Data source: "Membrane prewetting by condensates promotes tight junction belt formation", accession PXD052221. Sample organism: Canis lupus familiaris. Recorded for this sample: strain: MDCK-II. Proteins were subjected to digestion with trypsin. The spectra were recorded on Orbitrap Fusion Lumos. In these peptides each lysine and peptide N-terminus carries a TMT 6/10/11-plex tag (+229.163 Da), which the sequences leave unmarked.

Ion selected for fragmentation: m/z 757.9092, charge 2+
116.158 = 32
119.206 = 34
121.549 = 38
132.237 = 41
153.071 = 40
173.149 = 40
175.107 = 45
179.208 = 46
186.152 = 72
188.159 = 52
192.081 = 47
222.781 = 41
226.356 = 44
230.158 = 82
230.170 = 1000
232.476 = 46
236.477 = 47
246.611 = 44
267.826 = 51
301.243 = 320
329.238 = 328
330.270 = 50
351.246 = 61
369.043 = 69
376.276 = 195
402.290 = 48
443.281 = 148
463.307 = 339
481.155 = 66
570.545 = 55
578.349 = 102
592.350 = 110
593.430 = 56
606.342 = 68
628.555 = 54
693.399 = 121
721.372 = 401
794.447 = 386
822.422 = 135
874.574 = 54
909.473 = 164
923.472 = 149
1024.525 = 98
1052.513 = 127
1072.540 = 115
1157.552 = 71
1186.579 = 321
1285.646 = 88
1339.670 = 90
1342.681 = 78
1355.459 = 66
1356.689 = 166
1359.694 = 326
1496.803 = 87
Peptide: VNYDTTESK, probability 99%
Modifications: only the fixed ones | Chemical formula: C60[13C]8H109N13[15N]2O23 | Error: +0.6 ppm | Bonds covered: 8 of 8 | Taxon: Canis lupus | Precursor neutral mass: 1513.804 Da | Order not fixed by the main ion series: none
Ions assigned: cleaved tag = 230.170; a1+ = 301.243; b1+ = 329.238; y1+ = 376.276; b2+ = 443.281; y2+ = 463.307; a3+ = 578.349; y3+ = 592.350; b3+ = 606.342; y4+ = 693.399; b4+ = 721.372; y5+ = 794.447; b5+ = 822.422; y6+ = 909.473; b6+ = 923.472; b7+ = 1052.513; y7+ = 1072.540; y8+ = 1186.579